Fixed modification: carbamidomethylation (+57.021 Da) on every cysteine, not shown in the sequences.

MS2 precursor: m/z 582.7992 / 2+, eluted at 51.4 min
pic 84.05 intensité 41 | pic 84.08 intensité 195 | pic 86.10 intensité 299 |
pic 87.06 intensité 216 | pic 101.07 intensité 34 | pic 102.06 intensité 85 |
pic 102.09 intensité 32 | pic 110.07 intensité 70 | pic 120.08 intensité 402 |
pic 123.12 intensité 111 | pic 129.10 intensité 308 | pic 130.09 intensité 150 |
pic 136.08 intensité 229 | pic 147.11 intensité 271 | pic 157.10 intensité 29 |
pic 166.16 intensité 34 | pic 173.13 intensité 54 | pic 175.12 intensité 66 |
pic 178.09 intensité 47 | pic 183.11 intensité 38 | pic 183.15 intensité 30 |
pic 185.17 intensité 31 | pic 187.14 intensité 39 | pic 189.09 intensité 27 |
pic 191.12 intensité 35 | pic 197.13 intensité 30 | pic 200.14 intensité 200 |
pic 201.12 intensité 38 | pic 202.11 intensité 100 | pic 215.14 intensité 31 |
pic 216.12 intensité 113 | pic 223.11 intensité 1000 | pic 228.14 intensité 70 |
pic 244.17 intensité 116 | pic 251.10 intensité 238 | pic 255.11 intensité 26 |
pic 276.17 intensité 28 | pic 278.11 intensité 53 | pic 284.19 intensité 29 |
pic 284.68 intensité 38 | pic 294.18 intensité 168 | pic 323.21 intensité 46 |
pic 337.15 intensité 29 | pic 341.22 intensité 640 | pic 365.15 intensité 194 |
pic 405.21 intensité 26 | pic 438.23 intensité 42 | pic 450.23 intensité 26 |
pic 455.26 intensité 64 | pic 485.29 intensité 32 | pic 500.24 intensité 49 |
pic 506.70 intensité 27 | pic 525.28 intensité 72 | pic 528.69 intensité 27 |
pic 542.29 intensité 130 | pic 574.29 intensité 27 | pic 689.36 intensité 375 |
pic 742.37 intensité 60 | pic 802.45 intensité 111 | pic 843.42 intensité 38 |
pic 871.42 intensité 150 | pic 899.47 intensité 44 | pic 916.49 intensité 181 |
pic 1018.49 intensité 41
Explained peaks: 147.11 y1 | 294.18 y2 | 525.28 y8^2 | 500.24 b4 | 742.37 b6 | 871.42 b7 | 1018.49 b8 | 129.10 y1-H2O | 130.09 y1-NH3 | 276.17 y2-H2O | 405.21 y3-H2O | 438.23 y7-H2O^2 | 255.11 b2-NH3 | 843.42 a7 | 574.29 prec-NH3^2 | 84.05 immonium E-H2O | 84.08 immonium K-NH3 | 86.10 immonium L/I | 102.06 immonium E | 120.08 immonium F
Peptide matches:
  DRLDLEEFK - 0.99
Modified residues: none
Theoretical neutral mass: 1163.5823 Da
Backbone bonds with an ion: 5 of 8
Protein match: Uncharacterized protein (Esi_0003_0120, D7FVZ1)
Location: 42-50
Taxon: Ectocarpus siliculosus
Precursor neutral mass: 1163.584 Da
Probably mixed in: SYNIFSNPPK/2 at m/z 583.80, with 244.17 y2 | 251.10 b2 | 341.22 y3 | 365.15 b3 | 455.26 y4 | 542.29 y5 | 689.36 y6 | 802.45 y7 | 916.49 y8

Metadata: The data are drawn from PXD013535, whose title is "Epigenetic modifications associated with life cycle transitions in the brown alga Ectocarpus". Taxonomy: Ectocarpus siliculosus. The protease here was trypsin. The instrument in this experiment was Q Exactive HF-X; ions were fragmented by HCD.